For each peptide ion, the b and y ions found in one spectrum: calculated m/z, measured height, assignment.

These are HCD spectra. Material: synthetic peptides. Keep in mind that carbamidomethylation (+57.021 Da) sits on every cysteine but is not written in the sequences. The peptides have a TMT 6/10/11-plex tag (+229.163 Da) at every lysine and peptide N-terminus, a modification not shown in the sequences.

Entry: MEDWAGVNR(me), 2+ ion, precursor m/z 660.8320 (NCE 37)
189.135:1000 (y1)
303.178:60 (y2)
361.211:320 (b1)
459.267:70 (y4)
490.253:320 (b2)
530.305:130 (y5)
605.280:1000 (b3)
716.384:680 (y6)
791.360:190 (b4)
831.411:90 (y7)
862.397:140 (b5)
919.418:250 (b6)
960.453:110 (y8)
1018.487:70 (b7)

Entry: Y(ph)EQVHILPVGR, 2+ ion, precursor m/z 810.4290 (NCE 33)
175.119:290 (y1)
232.140:150 (y2)
331.209:40 (y3)
428.262:1000 (y4)
473.200:160 (b1)
483.718:260 (b5^2+)
540.260:160 (b6^2+)
541.346:510 (y5)
596.802:220 (b7^2+)
602.242:200 (b2)
654.430:230 (y6)
730.301:290 (b3)
791.489:460 (y7)
829.369:390 (b4)
890.557:160 (y8)
966.428:400 (b5)
1018.616:110 (y9)
1079.512:330 (b6)
1147.658:110 (y10)
1192.596:470 (b7)
1445.739:110 (b10)

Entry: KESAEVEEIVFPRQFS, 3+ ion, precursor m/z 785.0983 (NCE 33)
253.118:20 (y2)
294.218:30 (b1^2+)
317.669:10 (y5^2+)
358.739:110 (b2^2+)
391.203:10 (y6^2+)
402.255:80 (b3^2+)
437.774:100 (b4^2+)
502.295:660 (b5^2+)
537.278:20 (y4)
551.829:290 (b6^2+)
587.428:20 (b1)
616.350:490 (b7^2+)
634.331:290 (y5)
680.872:1000 (b8^2+)
737.414:540 (b9^2+)
781.399:330 (y6)
786.948:330 (b10^2+)
803.503:10 (b3)
860.482:60 (b11^2+)
874.540:20 (b4)
880.468:310 (y7)
993.552:140 (y8)
1003.582:60 (b5)
1102.651:20 (b6)
1122.594:120 (y9)
1124.623:20 (b15^2+)
1231.693:30 (b7)
1251.637:100 (y10)
1350.705:40 (y11)
1360.736:30 (b8)
1479.748:10 (y12)

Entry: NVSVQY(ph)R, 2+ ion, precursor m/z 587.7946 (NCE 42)
175.119:870 (y1)
344.213:890 (b1)
418.149:160 (y2)
443.282:470 (b2)
530.314:1000 (b3)
546.207:110 (y3)
629.382:440 (b4)
645.276:140 (y4)
732.308:320 (y5)
757.441:290 (b5)
831.376:190 (y6)